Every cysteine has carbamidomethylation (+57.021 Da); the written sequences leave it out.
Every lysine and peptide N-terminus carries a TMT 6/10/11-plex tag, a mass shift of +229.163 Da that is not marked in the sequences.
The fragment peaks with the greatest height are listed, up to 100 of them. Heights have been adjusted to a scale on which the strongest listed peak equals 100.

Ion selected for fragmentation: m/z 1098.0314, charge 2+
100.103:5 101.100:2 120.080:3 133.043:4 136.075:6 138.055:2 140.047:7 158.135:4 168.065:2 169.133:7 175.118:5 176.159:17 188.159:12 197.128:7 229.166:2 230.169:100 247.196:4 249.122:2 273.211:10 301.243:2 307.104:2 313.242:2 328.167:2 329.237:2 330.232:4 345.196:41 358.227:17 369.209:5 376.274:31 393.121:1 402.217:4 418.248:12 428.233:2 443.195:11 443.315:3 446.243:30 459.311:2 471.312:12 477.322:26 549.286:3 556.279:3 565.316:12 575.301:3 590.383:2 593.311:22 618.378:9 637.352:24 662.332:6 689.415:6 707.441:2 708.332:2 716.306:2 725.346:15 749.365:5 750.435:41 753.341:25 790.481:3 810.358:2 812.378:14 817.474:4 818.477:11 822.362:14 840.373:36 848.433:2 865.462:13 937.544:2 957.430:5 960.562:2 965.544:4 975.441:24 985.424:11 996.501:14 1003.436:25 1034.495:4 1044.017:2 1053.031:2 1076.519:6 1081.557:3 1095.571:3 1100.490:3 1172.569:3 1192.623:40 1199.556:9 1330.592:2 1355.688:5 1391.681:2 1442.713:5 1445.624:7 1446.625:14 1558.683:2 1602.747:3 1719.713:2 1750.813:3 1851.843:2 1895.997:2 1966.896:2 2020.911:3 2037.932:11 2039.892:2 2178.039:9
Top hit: DTFCSYPVMDLCTK
Assignment confidence: confident
Modifications: only the fixed ones
Chemical formula: C90[13C]8H153N19[15N]2O29S3
Theoretical neutral mass: 2194.0514 Da
Precursor error: -1.4 ppm
Cleavages seen: 13 of 13
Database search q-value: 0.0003
From protein: AMP-dependent synthetase/ligase domain-containing protein (NEMVEDRAFT_v1g146217, A7T518)
Protein positions: 36-49
Observed mass: 2194.048 Da
Residues the ladder does not order: none
Assigned peaks:
mz,ion
120.080,F immonium
133.043,C(cam) immonium
136.075,Y immonium
169.133,internal PV-28
197.128,internal PV
230.169,tag ion
249.122,internal TF
328.167,internal PVM
345.196,b(1)
376.274,y(1)
418.248,a(2)
428.233,b(2)-18
443.195,internal PVMD
446.243,b(2)
459.311,y(2)-18
477.322,y(2)
556.279,internal PVMDL
565.316,a(3)
575.301,b(3)-18
593.311,b(3)
637.352,y(3)
716.306,internal PVMDLC
725.346,a(4)
750.435,y(4)
753.341,b(4)
812.378,a(5)
822.362,b(5)-18
840.373,b(5)
848.433,y(5)-17
865.462,y(5)
975.441,a(6)
985.424,b(6)-18
996.501,y(6)
1003.436,b(6)
1095.571,y(7)
1100.490,b(7)
1192.623,y(8)
1199.556,b(8)
1330.592,b(9)
1355.688,y(9)
1442.713,y(10)
1445.624,b(10)
1602.747,y(11)

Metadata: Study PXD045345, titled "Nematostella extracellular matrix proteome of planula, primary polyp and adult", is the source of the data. Sampled organism(s): Nematostella vectensis. Conditions of this sample: material: decellularized mesoglea (extracellular matrix). Digestion of the proteins employed trypsin. Instrument | Q Exactive.